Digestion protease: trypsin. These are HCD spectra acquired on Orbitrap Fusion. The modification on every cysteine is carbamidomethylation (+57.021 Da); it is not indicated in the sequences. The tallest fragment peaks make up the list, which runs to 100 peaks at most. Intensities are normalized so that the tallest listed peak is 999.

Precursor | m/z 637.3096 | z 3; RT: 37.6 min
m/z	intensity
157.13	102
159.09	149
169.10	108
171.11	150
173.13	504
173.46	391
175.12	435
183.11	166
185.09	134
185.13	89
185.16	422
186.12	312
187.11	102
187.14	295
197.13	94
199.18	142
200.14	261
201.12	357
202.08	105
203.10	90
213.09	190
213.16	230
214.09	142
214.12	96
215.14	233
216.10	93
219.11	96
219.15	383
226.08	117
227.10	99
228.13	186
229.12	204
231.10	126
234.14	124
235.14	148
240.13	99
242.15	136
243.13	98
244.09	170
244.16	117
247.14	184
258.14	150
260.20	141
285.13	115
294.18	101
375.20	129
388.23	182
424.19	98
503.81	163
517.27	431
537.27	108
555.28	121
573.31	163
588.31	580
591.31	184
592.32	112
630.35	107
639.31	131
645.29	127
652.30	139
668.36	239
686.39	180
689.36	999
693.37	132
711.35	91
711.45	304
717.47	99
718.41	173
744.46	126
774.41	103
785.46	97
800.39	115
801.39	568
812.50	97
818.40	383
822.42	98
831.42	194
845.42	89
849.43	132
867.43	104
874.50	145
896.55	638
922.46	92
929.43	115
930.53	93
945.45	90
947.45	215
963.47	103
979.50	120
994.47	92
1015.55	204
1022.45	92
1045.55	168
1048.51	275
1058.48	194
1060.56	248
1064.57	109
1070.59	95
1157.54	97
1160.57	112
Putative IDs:
#1 ETVKDLYNEETAENVR: firm
Modified residues: none | Formula: C80H128N22O32 | Theoretical neutral mass: 1908.9065 Da | Precursor error: +0.2 ppm | Intensity explained: 24% | Cleavages seen: 9 of 15 | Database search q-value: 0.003 | Neutral mass: 1908.907 Da
Explained peaks: y1 175.12, a2 203.10, b2-H2O 213.09, b2 231.10, y3 388.23, y4 517.27, b5-H2O 555.28, y5 588.31, b6-H2O 668.36, y6 689.36, y7-H2O 800.39, y7 818.40, b7-H2O 831.42, b7 849.43, y8-H2O 929.43, b8 963.47